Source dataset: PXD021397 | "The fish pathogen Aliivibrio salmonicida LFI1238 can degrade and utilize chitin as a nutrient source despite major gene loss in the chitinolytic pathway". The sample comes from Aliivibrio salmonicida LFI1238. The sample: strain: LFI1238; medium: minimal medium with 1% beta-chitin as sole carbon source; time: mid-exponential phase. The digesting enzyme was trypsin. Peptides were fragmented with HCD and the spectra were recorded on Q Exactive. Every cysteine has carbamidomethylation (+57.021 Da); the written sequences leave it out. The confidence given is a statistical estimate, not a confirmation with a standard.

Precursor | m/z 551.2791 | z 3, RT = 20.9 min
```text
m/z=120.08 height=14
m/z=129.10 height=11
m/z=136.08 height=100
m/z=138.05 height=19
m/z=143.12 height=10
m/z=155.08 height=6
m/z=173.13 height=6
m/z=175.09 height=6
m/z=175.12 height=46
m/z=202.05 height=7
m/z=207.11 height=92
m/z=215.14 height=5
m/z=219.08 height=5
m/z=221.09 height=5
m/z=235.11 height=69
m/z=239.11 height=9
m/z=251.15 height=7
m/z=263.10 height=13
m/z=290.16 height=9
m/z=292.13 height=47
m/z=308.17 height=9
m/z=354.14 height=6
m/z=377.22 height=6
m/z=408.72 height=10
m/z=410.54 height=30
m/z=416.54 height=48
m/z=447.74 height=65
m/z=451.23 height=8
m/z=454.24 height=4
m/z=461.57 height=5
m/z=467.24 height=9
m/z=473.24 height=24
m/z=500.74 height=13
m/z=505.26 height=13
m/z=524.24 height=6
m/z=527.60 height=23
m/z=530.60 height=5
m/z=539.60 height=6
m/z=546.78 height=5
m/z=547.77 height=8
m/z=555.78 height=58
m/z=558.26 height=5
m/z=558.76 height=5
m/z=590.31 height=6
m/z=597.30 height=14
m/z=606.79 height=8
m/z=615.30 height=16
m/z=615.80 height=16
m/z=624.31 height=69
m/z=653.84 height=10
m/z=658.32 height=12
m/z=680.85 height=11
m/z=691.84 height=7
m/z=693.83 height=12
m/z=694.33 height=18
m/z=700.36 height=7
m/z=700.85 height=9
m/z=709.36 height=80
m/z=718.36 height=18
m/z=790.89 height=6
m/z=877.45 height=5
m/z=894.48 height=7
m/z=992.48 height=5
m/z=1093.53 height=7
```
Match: AYGLHTDSSLRFER
Probability: 0.99
Mods: none | Monoisotopic mass: 1650.8114 Da | Precursor error: +2.5 ppm | Matched intensity: 71% | Bond coverage: 9 of 13 | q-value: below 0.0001 | Species: Aliivibrio salmonicida | Neutral mass: 1650.815 Da | Order not shown by the fragments: S8-R11, F12-E13
Peaks accounted for:
mz,ion
120.08,F immonium
136.08,Y immonium
175.12,y1
207.11,a2
221.09,internal YG
235.11,b2
239.11,internal HT
251.15,internal LH
292.13,b3
308.17,internal GLH
354.14,internal HTD
447.74,y7(2+)
451.23,y3
454.24,y11(3+)
473.24,y12(3+)
505.26,y8(2+)
527.60,y13(3+)
546.78,y9-H2O(2+)
555.78,y9(2+)
590.31,y4-NH3
615.30,y10-H2O(2+)
615.80,y10-NH3(2+)
624.31,y10(2+)
680.85,y11(2+)
700.36,y12-H2O(2+)
700.85,y12-NH3(2+)
709.36,y12(2+)
790.89,y13(2+)
877.45,y7-NH3
894.48,y7
992.48,y8-NH3
1093.53,y9-NH3